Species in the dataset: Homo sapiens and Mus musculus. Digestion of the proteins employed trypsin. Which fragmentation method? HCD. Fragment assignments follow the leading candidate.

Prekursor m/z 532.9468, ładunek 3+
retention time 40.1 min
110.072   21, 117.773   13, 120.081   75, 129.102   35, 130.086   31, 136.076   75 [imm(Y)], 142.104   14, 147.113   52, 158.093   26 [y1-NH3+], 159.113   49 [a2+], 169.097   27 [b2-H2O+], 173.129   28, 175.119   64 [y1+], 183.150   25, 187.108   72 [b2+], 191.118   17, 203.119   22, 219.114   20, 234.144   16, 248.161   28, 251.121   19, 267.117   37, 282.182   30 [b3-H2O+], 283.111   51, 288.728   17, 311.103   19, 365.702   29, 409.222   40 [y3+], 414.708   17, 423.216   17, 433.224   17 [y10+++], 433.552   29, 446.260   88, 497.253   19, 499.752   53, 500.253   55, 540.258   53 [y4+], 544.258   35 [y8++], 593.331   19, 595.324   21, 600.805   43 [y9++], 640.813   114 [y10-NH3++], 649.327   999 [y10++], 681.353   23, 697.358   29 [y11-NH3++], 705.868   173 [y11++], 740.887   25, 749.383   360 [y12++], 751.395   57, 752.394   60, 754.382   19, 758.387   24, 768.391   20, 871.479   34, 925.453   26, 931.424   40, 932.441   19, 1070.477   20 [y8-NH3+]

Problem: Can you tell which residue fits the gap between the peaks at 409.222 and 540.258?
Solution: The difference is 131.036, which corresponds to methionine (M), residue mass 131.040.

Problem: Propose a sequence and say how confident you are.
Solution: VSIPIRNNYMYAR, probability 0.99